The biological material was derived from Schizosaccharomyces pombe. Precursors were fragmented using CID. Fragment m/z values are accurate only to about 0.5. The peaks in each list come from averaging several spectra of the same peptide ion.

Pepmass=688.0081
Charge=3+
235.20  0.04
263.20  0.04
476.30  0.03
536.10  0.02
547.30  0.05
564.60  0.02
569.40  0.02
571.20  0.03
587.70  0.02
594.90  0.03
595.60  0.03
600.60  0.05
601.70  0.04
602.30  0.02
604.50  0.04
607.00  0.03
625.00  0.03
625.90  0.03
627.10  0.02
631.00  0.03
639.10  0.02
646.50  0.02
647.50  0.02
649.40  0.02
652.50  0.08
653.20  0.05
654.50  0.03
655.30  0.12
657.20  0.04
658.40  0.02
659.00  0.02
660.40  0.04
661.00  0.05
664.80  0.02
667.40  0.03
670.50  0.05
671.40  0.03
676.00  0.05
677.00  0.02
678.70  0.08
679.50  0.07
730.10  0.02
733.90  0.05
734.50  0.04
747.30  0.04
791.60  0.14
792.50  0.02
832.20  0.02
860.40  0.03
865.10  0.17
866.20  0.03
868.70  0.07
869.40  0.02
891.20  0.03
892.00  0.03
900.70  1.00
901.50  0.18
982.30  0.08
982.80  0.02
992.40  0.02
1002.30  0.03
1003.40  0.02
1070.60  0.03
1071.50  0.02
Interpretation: VYAM[+15.9949]DC[+57.0215]VHPLLTVATAER - 0.99
Modifications: oxidation on M4 and carbamidomethylation on C6; From protein: Poly(A)+ RNA export protein (rae1, P41838); Residues: 162-179; Species: Schizosaccharomyces pombe; Residues the ladder does not order: C6-V7, P9-L10, T15-R18
Labelled peaks: 476.30 y(4); 547.30 y(5); 646.50 y(6); 747.30 y(7); 860.40 y(8); 1070.60 y(10); 604.50 y(11)++; 733.90 y(13)++; 791.60 y(14)++; 865.10 y(15)++; 900.70 y(16)++; 655.30 y(17)+++; 263.20 b(2); 992.40 b(8); 235.20 a(2)